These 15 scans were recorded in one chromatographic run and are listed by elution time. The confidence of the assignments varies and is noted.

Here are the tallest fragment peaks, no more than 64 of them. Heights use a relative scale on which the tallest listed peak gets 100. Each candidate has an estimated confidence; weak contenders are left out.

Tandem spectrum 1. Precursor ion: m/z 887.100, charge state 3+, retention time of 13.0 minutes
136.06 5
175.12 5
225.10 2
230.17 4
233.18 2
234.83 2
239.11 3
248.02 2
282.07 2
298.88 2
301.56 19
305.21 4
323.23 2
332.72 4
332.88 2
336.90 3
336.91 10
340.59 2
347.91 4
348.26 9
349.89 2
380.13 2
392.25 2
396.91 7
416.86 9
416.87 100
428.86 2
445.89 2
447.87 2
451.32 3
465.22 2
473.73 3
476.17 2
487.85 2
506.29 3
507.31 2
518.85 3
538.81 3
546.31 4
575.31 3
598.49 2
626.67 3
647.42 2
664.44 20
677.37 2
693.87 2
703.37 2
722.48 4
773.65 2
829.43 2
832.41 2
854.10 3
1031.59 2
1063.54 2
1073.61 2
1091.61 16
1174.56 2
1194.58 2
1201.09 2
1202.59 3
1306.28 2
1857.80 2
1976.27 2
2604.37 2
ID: (+304.21)-SNS(+79.97)QENVEASHPSQDGK(+304.21)R isolated at M+1 - 0.98
Peaks accounted for: {"175.12": "y1", "664.44": "y3", "332.72": "y3²⁺", "1091.61": "y7", "546.31": "y7²⁺", "693.87": "y10²⁺", "392.25": "b1", "506.29": "b2", "647.42": "y3-NH3", "1073.61": "y7-H2O", "575.31": "b3-H3PO4", "703.37": "b4-H3PO4", "832.41": "b5-H3PO4", "1174.56": "b8-H3PO4", "854.10": "parent-H3PO4³⁺", "305.21": "cleaved tag"}

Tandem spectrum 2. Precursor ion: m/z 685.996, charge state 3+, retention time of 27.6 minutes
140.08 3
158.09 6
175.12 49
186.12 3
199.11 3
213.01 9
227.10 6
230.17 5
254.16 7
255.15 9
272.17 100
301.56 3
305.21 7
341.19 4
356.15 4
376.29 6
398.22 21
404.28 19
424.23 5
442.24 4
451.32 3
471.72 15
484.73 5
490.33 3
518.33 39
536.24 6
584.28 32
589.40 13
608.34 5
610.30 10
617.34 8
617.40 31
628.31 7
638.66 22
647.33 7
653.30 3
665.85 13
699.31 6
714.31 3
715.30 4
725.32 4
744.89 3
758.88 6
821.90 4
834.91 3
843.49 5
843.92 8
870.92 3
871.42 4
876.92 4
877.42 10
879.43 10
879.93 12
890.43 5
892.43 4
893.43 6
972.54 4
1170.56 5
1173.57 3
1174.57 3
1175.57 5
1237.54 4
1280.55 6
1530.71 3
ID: (+304.21)-VNVPEESRNGETS(+79.97)PR isolated at M+1 - 0.65
Peaks accounted for: {"175.12": "y1", "272.17": "y2", "404.28": "b1", "518.33": "b2", "617.40": "b3", "843.49": "b5", "972.54": "b6", "608.34": "b8²⁺", "158.09": "y1-NH3", "254.16": "y2-H2O", "255.15": "y2-NH3", "341.19": "y3-H3PO4", "442.24": "y4-H3PO4", "628.31": "y6-H3PO4", "376.29": "a1", "490.33": "a2", "589.40": "a3", "199.11": "internal PE-CO", "227.10": "internal PE", "356.15": "internal PEE", "305.21": "cleaved tag"}

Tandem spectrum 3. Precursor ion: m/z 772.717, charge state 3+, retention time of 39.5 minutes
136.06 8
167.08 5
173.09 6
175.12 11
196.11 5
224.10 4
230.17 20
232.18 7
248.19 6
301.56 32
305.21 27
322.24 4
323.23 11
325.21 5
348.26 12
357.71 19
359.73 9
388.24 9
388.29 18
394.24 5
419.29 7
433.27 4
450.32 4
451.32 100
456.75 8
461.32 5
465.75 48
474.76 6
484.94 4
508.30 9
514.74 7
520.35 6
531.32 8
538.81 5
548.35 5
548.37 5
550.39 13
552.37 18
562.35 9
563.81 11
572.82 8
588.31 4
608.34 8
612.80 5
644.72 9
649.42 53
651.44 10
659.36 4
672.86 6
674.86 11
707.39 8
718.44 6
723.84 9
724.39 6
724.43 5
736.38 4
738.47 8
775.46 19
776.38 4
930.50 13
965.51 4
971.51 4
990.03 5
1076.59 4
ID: (+304.21)-RSPS(+79.97)TDITAEGS(+79.97)PTK(+304.21) isolated at M+1 - 0.90
Peaks accounted for: {"451.32": "y1", "552.37": "y2", "649.42": "y3", "325.21": "y3²⁺", "461.32": "b1", "548.35": "b2", "514.74": "b6²⁺", "718.44": "y4-H3PO4", "359.73": "y4-H3PO4²⁺", "775.46": "y5-H3PO4", "388.24": "y5-H3PO4²⁺", "1076.59": "y8-H3PO4", "531.32": "b2-NH3", "357.71": "b4-H3PO4²⁺", "930.50": "b6-H3PO4", "465.75": "b6-H3PO4²⁺", "572.82": "b8-H3PO4²⁺", "612.80": "b8-H2O²⁺", "608.34": "b9-H3PO4²⁺", "672.86": "b10-H3PO4²⁺", "520.35": "a2", "173.09": "internal TA", "305.21": "cleaved tag"}

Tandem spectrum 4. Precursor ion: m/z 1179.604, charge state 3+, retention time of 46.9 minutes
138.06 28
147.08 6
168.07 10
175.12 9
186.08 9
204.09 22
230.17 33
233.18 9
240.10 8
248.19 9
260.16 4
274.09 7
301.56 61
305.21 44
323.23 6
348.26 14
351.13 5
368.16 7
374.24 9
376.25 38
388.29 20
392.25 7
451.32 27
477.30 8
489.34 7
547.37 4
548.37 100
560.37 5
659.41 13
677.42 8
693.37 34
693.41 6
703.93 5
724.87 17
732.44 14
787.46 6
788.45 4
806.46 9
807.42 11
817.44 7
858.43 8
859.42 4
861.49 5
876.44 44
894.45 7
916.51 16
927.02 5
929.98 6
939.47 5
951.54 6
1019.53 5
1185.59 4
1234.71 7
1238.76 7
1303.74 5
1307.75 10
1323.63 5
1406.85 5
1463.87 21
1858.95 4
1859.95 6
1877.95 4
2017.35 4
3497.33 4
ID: (+304.21)-ATTDNSPS(+79.97)S(+79.97)K(+304.21)AEDGPAK(+304.21)EEPK(+304.21) isolated at M+1 - 0.40; (+304.21)-ATTDNS(+79.97)PSS(+79.97)K(+304.21)AEDGPAK(+304.21)EEPK(+304.21) isolated at M+1 - 0.30; (+304.21)-ATTDNS(+79.97)PS(+79.97)SK(+304.21)AEDGPAK(+304.21)EEPK(+304.21) isolated at M+1 - 0.25
Peaks accounted for, assuming the first: {"451.32": "y1", "548.37": "y2", "677.42": "y3", "806.46": "y4", "1238.76": "y5", "1406.85": "y7", "703.93": "y7²⁺", "1463.87": "y8", "732.44": "y8²⁺", "376.25": "b1", "477.30": "b2", "693.37": "b4", "807.42": "b5", "894.45": "b6", "659.41": "y3-H2O", "788.45": "y4-H2O", "876.44": "b6-H2O", "348.26": "a1", "305.21": "cleaved tag"}

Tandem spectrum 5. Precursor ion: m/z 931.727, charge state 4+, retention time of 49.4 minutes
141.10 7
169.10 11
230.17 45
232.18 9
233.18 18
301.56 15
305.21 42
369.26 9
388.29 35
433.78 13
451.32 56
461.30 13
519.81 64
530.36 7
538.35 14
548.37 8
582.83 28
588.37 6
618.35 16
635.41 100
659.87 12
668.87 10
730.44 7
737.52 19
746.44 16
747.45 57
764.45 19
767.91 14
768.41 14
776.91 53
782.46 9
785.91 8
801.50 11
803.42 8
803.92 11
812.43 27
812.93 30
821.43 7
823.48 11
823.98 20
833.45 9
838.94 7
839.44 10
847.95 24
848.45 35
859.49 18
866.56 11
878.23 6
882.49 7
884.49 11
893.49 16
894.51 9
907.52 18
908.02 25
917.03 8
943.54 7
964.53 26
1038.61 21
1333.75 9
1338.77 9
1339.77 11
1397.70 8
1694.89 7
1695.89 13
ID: (+304.21)-K(+304.21)EGDGS(+79.97)ATTDAAPATS(+79.97)PK(+304.21)AEEPSK(+304.21) isolated at M+2 - 0.85; (+304.21)-K(+304.21)EGDGS(+79.97)ATTDAAPAT(+79.97)SPK(+304.21)AEEPSK(+304.21) isolated at M+2 - 0.15
Peaks accounted for, assuming the first: {"451.32": "y1", "538.35": "y2", "635.41": "y3", "764.45": "y4", "893.49": "y5", "964.53": "y6", "747.45": "y8²⁺", "737.52": "b1", "369.26": "b1²⁺", "866.56": "b2", "433.78": "b2²⁺", "1038.61": "b4", "519.81": "b4²⁺", "746.44": "y4-H2O", "582.83": "b6-H3PO4²⁺", "618.35": "b7-H3PO4²⁺", "668.87": "b8-H3PO4²⁺", "776.91": "b10-H3PO4²⁺", "812.43": "b11-H3PO4²⁺", "1694.89": "b12-H3PO4", "847.95": "b12-H3PO4²⁺", "141.10": "internal AP-CO", "169.10": "internal AP", "530.36": "internal PK(+304.21)", "730.44": "internal PK(+304.21)AE", "859.49": "internal PK(+304.21)AEE", "305.21": "cleaved tag", "812.93": "b11-H3PO4²⁺ isotope", "848.45": "b12-H3PO4²⁺ isotope", "1695.89": "b12-H3PO4 isotope"}

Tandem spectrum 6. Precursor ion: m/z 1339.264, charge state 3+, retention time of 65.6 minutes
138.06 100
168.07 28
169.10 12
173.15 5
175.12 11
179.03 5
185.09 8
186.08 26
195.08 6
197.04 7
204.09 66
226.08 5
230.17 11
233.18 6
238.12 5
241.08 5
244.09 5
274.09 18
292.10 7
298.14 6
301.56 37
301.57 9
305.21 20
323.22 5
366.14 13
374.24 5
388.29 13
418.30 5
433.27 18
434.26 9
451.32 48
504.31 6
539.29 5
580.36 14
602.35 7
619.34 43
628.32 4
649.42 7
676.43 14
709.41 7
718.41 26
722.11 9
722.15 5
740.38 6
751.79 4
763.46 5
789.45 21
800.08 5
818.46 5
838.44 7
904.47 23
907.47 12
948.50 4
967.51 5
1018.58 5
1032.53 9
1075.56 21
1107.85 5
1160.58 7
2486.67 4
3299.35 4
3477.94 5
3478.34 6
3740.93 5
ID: (+304.21)-QADVADQQTTELPAENGETENQS(+79.97)PAS(+79.97)EEEK(+304.21) isolated at M+2 - 0.55; (+304.21)-QADVADQQT(+79.97)TELPAENGETENQSPAS(+79.97)EEEK(+304.21) isolated at M+2 - 0.15; (+304.21)-QADVADQQTT(+79.97)ELPAENGETENQSPAS(+79.97)EEEK(+304.21) isolated at M+2 - 0.10
Peaks accounted for, assuming the first: {"451.32": "y1", "580.36": "y2", "709.41": "y3", "838.44": "y4", "433.27": "b1", "504.31": "b2", "619.34": "b3", "718.41": "b4", "789.45": "b5", "904.47": "b6", "1032.53": "b7", "1160.58": "b8", "907.47": "y5-H3PO4", "1075.56": "y7-H3PO4", "298.14": "internal PAE", "305.21": "cleaved tag"}

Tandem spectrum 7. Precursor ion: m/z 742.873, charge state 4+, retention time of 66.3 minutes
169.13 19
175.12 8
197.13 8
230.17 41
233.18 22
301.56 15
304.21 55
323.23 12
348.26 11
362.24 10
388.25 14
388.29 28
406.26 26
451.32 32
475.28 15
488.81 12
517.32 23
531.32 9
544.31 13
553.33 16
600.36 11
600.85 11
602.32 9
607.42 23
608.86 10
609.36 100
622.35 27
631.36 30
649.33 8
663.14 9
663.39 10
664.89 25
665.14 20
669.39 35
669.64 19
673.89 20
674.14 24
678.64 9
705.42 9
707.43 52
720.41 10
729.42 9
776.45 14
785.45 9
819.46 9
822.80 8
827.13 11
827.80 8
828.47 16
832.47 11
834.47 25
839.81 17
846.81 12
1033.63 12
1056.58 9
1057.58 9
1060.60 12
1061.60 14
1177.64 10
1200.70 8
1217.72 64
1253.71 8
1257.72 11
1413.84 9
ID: (+304.21)-TS(+79.97)S(+79.97)K(+304.21)ESS(+79.97)PVPSPTLDRK(+304.21) - 0.75; (+304.21)-T(+79.97)SS(+79.97)K(+304.21)ESS(+79.97)PVPSPTLDRK(+304.21) - 0.10; (+304.21)-TS(+79.97)S(+79.97)K(+304.21)ES(+79.97)SPVPSPTLDRK(+304.21) - 0.10
Peaks accounted for, assuming the first: {"451.32": "y1", "607.42": "y2", "304.21": "y2²⁺", "1033.63": "y6", "517.32": "y6²⁺", "1217.72": "y8", "609.36": "y8²⁺", "1413.84": "y10", "707.43": "y10²⁺", "406.26": "b1", "705.42": "y3-NH3", "1200.70": "y8-NH3", "600.36": "y8-H2O²⁺", "600.85": "y8-NH3²⁺", "785.45": "y12-H3PO4²⁺", "475.28": "b2-H3PO4", "602.32": "b5-H3PO4²⁺"}

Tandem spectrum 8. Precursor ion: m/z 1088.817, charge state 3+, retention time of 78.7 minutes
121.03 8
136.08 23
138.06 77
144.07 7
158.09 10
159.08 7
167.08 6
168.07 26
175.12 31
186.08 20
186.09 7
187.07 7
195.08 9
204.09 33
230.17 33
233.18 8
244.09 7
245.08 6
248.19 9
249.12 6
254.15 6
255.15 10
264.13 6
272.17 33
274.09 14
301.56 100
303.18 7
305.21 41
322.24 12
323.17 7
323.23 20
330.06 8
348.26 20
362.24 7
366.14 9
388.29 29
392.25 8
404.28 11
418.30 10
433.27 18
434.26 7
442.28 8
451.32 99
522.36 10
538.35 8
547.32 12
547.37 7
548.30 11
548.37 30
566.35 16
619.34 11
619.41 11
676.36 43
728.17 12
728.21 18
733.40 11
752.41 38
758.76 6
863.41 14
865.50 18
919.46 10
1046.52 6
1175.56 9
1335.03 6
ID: (+304.21)-QNEPGS(+79.97)FES(+79.97)QSSLDQN(+0.98)GQLGEDK(+304.21) isolated at M+1 - 0.70; (+304.21)-QNEPGS(+79.97)FES(+79.97)QSSLDQ(+0.98)NGQLGEDK(+304.21) isolated at M+1 - 0.05
Peaks accounted for, assuming the first: {"451.32": "y1", "566.35": "y2", "752.41": "y4", "865.50": "y5", "433.27": "b1", "547.32": "b2", "676.36": "b3", "1046.52": "b7-H3PO4", "1175.56": "b8-H3PO4", "305.21": "cleaved tag"}

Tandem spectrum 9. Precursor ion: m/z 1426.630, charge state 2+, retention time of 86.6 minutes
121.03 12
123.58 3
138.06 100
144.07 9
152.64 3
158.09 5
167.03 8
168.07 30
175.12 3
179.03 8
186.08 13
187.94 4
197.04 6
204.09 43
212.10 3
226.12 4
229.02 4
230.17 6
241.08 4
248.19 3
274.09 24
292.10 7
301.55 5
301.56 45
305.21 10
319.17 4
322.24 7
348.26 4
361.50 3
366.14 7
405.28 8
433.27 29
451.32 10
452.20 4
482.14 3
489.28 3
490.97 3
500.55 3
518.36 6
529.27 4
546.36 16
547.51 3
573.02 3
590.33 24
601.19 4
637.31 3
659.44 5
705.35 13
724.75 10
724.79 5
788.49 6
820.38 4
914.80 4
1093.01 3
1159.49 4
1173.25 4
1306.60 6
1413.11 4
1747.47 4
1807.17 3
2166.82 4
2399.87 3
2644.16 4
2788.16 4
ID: (+304.21)-QILEM(+15.99)S(+79.97)AEEDNLEEDDTAVSGR isolated at M+1 - 0.55; (+304.21)-QILEM(+15.99)S(+79.97)AEEDN(+0.98)LEEDDTAVSGR - 0.30
Peaks accounted for, assuming the first: {"175.12": "y1", "319.17": "y3", "489.28": "y5", "590.33": "y6", "705.35": "y7", "820.38": "y8", "433.27": "b1", "546.36": "b2", "659.44": "b3", "788.49": "b4", "158.09": "y1-NH3", "405.28": "a1", "518.36": "a2", "305.21": "cleaved tag"}

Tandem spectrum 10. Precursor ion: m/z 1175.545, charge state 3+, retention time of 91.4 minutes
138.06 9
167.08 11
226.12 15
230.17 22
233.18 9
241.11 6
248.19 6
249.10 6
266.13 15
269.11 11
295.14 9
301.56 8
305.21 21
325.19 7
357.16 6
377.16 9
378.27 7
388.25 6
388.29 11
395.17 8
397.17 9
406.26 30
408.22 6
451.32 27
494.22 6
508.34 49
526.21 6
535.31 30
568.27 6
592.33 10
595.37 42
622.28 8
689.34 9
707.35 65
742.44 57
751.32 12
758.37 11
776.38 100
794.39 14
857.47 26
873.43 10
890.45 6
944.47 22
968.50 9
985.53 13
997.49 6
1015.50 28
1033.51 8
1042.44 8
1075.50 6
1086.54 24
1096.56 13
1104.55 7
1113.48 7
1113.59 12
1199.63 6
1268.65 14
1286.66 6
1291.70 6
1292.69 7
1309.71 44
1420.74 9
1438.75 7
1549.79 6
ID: (+304.21)-TEGDS(+79.97)PAAALS(+79.97)PQMHQEPVQQDFSGK(+304.21) isolated at M+1 - 0.98
Peaks accounted for: {"451.32": "y1", "508.34": "y2", "595.37": "y3", "742.44": "y4", "857.47": "y5", "985.53": "y6", "1113.59": "y7", "1309.71": "y9", "1438.75": "y10", "406.26": "b1", "535.31": "b2", "592.33": "b3", "707.35": "b4", "1042.44": "b7", "1113.48": "b8", "968.50": "y6-NH3", "1096.56": "y7-NH3", "1291.70": "y9-H2O", "1292.69": "y9-NH3", "1420.74": "y10-H2O", "1549.79": "y11-NH3", "689.34": "b4-H2O", "776.38": "b5-H3PO4", "873.43": "b6-H3PO4", "944.47": "b7-H3PO4", "1015.50": "b8-H3PO4", "1086.54": "b9-H3PO4", "1199.63": "b10-H3PO4", "378.27": "a1", "226.12": "internal PQ", "241.11": "internal MH-CO", "266.13": "internal HQ", "269.11": "internal MH", "325.19": "internal PVQ", "357.16": "internal PQM", "377.16": "internal HQE-H2O", "395.17": "internal HQE", "397.17": "internal QMH", "494.22": "internal PQMH", "526.21": "internal MHQE", "568.27": "internal PVQQD", "622.28": "internal PQMHQ", "751.32": "internal PQMHQE", "305.21": "cleaved tag"}

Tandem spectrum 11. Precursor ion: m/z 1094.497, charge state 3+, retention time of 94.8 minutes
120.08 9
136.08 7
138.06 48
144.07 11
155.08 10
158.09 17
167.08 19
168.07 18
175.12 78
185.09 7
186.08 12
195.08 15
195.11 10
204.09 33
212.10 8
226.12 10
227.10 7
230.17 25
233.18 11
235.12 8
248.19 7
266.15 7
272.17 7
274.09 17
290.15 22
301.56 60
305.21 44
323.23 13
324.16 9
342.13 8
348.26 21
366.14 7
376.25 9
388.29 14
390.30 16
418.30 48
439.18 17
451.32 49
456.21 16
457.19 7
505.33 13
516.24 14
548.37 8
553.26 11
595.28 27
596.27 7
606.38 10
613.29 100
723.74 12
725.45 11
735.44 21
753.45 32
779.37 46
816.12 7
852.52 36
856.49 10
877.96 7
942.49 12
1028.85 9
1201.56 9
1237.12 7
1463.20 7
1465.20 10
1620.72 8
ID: (+304.21)-LSTFVPYQDRGGQEPAGAGS(+79.97)PS(+79.97)PPEDR isolated at M+2 - 0.40; (+304.21)-LSTFVPYQ(+0.98)DRGGQEPAGAGS(+79.97)PS(+79.97)PPEDR isolated at M+1 - 0.25; (+304.21)-LSTFVPYQDRGGQ(+0.98)EPAGAGS(+79.97)PS(+79.97)PPEDR isolated at M+1 - 0.20
Peaks accounted for, assuming the first: {"175.12": "y1", "290.15": "y2", "516.24": "y4", "613.29": "y5", "418.30": "b1", "505.33": "b2", "606.38": "b3", "753.45": "b4", "852.52": "b5", "158.09": "y1-NH3", "595.28": "y5-H2O", "596.27": "y5-NH3", "779.37": "y7-H3PO4", "735.44": "b4-H2O", "390.30": "a1", "725.45": "a4", "195.11": "internal PP", "226.12": "internal PAG", "227.10": "internal EP", "324.16": "internal PPE", "342.13": "internal PED", "439.18": "internal PPED", "120.08": "immonium F", "136.08": "immonium Y", "305.21": "cleaved tag"}

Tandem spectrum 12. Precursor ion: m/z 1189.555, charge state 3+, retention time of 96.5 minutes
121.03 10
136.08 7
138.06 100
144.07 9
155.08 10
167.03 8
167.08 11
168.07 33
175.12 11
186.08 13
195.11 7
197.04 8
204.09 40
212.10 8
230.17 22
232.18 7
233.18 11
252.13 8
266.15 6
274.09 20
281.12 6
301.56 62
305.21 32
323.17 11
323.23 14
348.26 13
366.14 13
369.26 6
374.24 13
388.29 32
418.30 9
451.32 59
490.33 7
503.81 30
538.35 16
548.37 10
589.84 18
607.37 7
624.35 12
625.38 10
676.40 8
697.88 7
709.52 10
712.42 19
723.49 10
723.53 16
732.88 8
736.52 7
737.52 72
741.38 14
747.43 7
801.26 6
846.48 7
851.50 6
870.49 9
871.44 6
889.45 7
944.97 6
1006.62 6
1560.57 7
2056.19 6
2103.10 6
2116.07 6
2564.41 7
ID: (+304.21)-K(+304.21)PGDGDS(+79.97)FYS(+79.97)DFPPGGSTNSASSSK(+304.21) isolated at M+2 - 0.35; (+304.21)-K(+304.21)PGDGDS(+79.97)FYSDFPPGGS(+79.97)TNSASSSK(+304.21) isolated at M+2 - 0.20; (+304.21)-K(+304.21)PGDGDS(+79.97)FY(+79.97)SDFPPGGSTNSASSSK(+304.21) isolated at M+2 - 0.20; (+304.21)-K(+304.21)PGDGDS(+79.97)FYSDFPPGGST(+79.97)NSASSSK(+304.21) isolated at M+2 - 0.15
Peaks accounted for, assuming the first: {"451.32": "y1", "538.35": "y2", "625.38": "y3", "712.42": "y4", "870.49": "y6", "737.52": "b1", "369.26": "b1²⁺", "1006.62": "b4", "503.81": "b4²⁺", "589.84": "b6²⁺", "607.37": "y3-H2O", "624.35": "b7-H3PO4²⁺", "697.88": "b8-H3PO4²⁺", "709.52": "a1", "212.10": "internal PGG", "252.13": "internal PPG", "136.08": "immonium Y", "305.21": "cleaved tag"}

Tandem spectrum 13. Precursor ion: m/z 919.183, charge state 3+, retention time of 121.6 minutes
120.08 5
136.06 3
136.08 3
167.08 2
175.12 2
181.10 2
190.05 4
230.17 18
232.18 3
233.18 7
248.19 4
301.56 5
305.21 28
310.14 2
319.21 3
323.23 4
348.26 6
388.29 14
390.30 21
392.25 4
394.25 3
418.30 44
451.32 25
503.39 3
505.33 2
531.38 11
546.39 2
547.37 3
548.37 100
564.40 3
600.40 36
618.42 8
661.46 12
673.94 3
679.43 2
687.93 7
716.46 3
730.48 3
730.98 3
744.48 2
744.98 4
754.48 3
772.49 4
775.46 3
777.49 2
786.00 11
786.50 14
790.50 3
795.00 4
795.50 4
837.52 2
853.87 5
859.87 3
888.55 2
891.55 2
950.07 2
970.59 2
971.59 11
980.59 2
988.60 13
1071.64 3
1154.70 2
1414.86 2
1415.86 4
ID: (+304.21)-LLS(+79.97)PGTSK(+304.21)IT(+79.97)PTELPK(+304.21) isolated at M+1 - 0.40; (+304.21)-LLSPGTS(+79.97)K(+304.21)IT(+79.97)PTELPK(+304.21) isolated at M+1 - 0.40; (+304.21)-LLSPGT(+79.97)SK(+304.21)IT(+79.97)PTELPK(+304.21) isolated at M+1 - 0.20
Peaks accounted for, assuming the first: {"451.32": "y1", "548.37": "y2", "661.46": "y3", "790.50": "y4", "891.55": "y5", "988.60": "y6", "418.30": "b1", "531.38": "b2", "772.49": "y4-H2O", "970.59": "y6-H2O", "1071.64": "y7-H3PO4", "600.40": "b3-H3PO4", "754.48": "b5-H3PO4", "687.93": "b8-H3PO4²⁺", "744.48": "b9-H3PO4²⁺", "390.30": "a1", "503.39": "a2", "546.39": "internal K(+304.21)I", "775.46": "internal PGTSK(+304.21)", "888.55": "internal PGTSK(+304.21)I", "305.21": "cleaved tag", "744.98": "b9-H3PO4²⁺ isotope", "971.59": "y6-H2O isotope"}

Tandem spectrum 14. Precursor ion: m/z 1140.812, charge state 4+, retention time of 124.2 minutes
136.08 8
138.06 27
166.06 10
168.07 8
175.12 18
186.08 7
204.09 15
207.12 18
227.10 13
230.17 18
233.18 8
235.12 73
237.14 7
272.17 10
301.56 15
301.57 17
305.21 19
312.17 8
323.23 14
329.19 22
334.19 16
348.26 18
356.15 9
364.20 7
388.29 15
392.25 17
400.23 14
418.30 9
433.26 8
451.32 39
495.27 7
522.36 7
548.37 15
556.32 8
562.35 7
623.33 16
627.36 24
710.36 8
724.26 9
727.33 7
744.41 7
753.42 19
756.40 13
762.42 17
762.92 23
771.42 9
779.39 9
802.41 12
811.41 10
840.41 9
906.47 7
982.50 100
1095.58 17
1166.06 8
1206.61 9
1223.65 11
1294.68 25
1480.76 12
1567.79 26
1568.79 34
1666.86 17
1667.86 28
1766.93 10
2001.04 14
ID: (+304.21)-SSGSSS(+79.97)QK(+304.21)TT(+79.97)PEGSELNIPHVVSWAQIPEEAGVAPGR isolated at M+2 - 0.35; (+304.21)-SSGSSS(+79.97)QK(+304.21)TTPEGS(+79.97)ELNIPHVVSWAQIPEEAGVAPGR isolated at M+2 - 0.15; (+304.21)-SSGSSSQK(+304.21)TT(+79.97)PEGS(+79.97)ELNIPHVVSWAQIPEEAGVAPGR isolated at M+2 - 0.15; (+304.21)-SSGSSS(+79.97)QK(+304.21)T(+79.97)TPEGSELNIPHVVSWAQIPEEAGVAPGR isolated at M+2 - 0.10
Peaks accounted for, assuming the first: {"175.12": "y1", "329.19": "y3", "400.23": "y4", "556.32": "y6", "627.36": "y7", "756.40": "y8", "982.50": "y10", "1095.58": "y11", "1223.65": "y12", "1294.68": "y13", "1480.76": "y14", "1567.79": "y15", "1666.86": "y16", "392.25": "b1", "623.33": "b4", "710.36": "b5", "312.17": "y3-NH3", "1206.61": "y12-NH3", "779.39": "b6-H3PO4", "811.41": "b10-H3PO4²⁺", "334.19": "internal PHV", "356.15": "internal PEE", "433.26": "internal PHVV", "305.21": "cleaved tag", "1568.79": "y15 isotope", "1667.86": "y16 isotope"}

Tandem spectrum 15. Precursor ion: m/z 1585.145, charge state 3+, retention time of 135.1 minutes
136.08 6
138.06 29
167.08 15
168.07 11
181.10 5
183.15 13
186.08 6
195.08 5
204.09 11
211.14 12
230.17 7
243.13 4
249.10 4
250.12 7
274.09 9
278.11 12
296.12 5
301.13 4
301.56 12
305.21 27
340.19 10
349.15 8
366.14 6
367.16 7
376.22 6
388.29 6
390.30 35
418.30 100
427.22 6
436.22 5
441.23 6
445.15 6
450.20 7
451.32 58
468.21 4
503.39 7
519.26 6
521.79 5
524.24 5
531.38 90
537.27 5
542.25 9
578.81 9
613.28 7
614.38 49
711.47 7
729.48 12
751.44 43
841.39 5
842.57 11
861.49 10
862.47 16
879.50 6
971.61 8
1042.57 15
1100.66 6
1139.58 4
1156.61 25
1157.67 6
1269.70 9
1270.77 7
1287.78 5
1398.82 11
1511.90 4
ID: [+304.2071]-IADFGFSNLFT[+79.9663]PGQLLK[+304.2071]TWC[+58.0055]GSPPYAAPELFEGK[+304.2071] isolated at M+1 - 0.20; [+304.2071]-IADFGFSNLFTPGQLLK[+304.2071]TWC[+58.0055]GS[+79.9663]PPYAAPELFEGK[+304.2071] isolated at M+1 - 0.15; [+304.2071]-IADFGFSNLFTPGQLLK[+304.2071]TWC[+58.0055]GSPPY[+79.9663]AAPELFEGK[+304.2071] isolated at M+1 - 0.10; [+304.2071]-IADFGFSNLFT[+79.9663]PGQ[+0.9840]LLK[+304.2071]TWC[+58.0055]GSPPYAAPELFEGK[+304.2071] - 0.10
Peaks accounted for, assuming the first: {"451.32": "y1", "418.30": "b1", "751.44": "b4", "1042.57": "b7", "1156.61": "b8", "1269.70": "b9", "1139.58": "b8-NH3", "390.30": "a1", "136.08": "immonium Y"}

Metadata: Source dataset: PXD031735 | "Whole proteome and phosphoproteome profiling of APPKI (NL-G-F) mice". This one is from Mus musculus. The sample: material: brain. For digestion, trypsin was used. Instrument: Q Exactive HF (fragmentation by HCD).